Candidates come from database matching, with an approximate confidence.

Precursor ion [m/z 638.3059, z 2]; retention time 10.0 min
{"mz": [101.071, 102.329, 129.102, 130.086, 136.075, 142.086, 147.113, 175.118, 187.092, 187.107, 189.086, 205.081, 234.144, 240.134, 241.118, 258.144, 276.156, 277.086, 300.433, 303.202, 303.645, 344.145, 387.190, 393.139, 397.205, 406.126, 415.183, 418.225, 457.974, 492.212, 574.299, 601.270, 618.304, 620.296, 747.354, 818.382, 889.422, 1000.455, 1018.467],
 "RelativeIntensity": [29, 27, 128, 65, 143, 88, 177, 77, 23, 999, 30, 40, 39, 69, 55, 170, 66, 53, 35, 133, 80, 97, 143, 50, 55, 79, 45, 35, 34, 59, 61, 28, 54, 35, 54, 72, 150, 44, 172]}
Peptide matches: {"AK(cm)EAAEQDVEK": 0.75}
Observed mass: 1274.597 Da
Ion assignments:
101.071  immonium Q
129.102  y1-18
130.086  y1-17
147.113  y1
240.134  b2-18
241.118  b2-17
258.144  b2
276.156  y2
344.145  int(DVE)
387.190  b3
492.212  b9-17^2
618.304  y5
747.354  y6
818.382  y7
889.422  y8
1000.455  b9
1018.467  y9

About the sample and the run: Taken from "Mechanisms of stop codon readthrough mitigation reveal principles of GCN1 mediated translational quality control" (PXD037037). Species listed for the study: Caenorhabditis elegans and Homo sapiens. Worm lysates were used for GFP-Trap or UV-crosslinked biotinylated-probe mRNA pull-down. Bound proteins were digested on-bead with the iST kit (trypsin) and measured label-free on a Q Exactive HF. The protease used was trypsin. The instrument was Q Exactive HF, and the fragmentation method was HCD.